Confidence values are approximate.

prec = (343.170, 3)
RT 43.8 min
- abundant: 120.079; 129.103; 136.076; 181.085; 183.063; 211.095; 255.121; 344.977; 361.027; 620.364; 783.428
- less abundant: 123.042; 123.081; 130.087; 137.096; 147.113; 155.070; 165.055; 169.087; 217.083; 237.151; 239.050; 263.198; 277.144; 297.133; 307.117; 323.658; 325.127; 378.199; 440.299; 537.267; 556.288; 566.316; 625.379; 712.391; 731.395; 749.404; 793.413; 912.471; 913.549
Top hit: DEARARFY, confident, 98%
Intensity explained: 30%
Cleavages seen: 4 of 7
Source protein: Protein kinase C eta type (PRKCH, P24723)
Residues: 452-459
Measured neutral mass: 1026.488 Da
What each peak is:
  556.288 y4+
  712.391 y5+ +R
  783.428 y6+ +A
  912.471 y7+ +E
  217.083 a2+
  120.079 imm(F)
  136.076 imm(Y)

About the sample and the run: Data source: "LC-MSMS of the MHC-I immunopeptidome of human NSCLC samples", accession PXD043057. Taxonomy: Homo sapiens. Experimental condition: material: lung tumor tissue; clinical group: non-small cell lung carcinoma; extract: MHC class I immunoprecipitation (W6/32), eluted peptides. There was no protease digestion in this experiment. The instrument was orbitrap.